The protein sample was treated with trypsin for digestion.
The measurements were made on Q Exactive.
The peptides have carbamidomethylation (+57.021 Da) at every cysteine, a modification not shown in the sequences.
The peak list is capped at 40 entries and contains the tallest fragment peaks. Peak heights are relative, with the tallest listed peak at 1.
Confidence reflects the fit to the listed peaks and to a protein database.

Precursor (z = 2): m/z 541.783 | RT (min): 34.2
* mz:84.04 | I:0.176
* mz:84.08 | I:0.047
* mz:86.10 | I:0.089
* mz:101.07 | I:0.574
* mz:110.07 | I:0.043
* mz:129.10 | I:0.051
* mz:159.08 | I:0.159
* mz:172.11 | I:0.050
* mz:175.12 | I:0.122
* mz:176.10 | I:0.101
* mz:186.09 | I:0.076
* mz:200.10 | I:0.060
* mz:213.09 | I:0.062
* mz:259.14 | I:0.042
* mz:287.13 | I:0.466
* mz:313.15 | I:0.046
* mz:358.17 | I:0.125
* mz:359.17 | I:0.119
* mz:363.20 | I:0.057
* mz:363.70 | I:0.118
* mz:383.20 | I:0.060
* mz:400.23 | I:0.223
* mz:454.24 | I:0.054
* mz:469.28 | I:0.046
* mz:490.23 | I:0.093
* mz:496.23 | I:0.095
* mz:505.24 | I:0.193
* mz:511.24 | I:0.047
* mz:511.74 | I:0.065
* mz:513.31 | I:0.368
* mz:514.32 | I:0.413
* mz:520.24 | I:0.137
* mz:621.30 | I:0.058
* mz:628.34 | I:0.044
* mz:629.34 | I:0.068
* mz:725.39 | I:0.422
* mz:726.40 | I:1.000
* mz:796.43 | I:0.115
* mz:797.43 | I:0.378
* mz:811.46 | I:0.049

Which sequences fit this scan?
TGQAPDLPGAR
ID confidence: very high

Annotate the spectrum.
Q-17 immonium	84.04
L/I immonium	86.10
Q immonium	101.07
b2	159.08
y1	175.12
a3	259.14
b3	287.13
b4	358.17
y7^2	363.20
y4-17	383.20
y4	400.23
y5	513.31
y6	628.34
y7	725.39
y8	796.43

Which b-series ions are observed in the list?
b2, b3 and b4.

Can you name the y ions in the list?
y1, y4, y5, y6, y7 and y8.